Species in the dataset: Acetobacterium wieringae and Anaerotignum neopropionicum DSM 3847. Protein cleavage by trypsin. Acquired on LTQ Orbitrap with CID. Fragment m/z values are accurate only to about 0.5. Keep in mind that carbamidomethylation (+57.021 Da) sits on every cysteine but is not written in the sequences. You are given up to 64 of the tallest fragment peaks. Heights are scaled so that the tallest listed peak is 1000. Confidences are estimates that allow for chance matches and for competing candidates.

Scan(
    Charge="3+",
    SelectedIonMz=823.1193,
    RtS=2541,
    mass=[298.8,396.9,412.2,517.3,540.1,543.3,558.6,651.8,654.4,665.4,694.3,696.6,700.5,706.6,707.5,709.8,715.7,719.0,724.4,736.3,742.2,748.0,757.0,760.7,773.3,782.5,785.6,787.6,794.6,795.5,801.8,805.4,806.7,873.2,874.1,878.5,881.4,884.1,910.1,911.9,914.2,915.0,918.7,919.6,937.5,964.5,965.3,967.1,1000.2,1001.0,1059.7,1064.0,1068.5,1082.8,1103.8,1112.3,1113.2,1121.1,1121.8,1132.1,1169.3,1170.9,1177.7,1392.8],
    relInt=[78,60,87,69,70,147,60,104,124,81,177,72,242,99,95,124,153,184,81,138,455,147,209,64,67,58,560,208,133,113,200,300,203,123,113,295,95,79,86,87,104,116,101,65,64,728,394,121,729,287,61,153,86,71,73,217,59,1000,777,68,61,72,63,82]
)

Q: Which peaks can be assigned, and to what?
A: 1059.7 [y8]; 651.8 [y10(2+) +KD]; 700.5 [y11(2+) +P]; 757.0 [y12(2+) +L]; 878.5 [y15(2+) +SVG]; 914.2 [y16(2+) +A]; 964.5 [y17(2+) +T]; 1000.2 [y18(2+) +A]; 1064.0 [y19(2+) +Q]; 709.8 [y19(3+)]; 1121.1 [y20(2+) +N]; 1177.7 [y21(2+) +I]; 540.1 [b5]; 1068.5 [b11]; 918.7 [b17(2+)]; 1112.3 [y20-H2O(2+)]; 694.3 [b7-H2O]; 782.5 [b8-NH3]; 937.5 [b10-H2O]; 748.0 [y20(3+) or y12-H2O(2+)]; 785.6 [y13(2+) or y21(3+)]

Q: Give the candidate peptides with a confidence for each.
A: {"IINQATASVGLPKDWLQNLETR": "secure"}

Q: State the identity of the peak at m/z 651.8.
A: m/z 651.8, ion y10(2+), the last 10 residues (KDWLQNLETR), charge 2+.

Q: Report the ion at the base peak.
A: Ion y20(2+) is the peak at m/z 1121.1: the last 20 residues (NQATASVGLPKDWLQNLETR), charge 2+.

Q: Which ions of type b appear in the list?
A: b5, b11 and b17.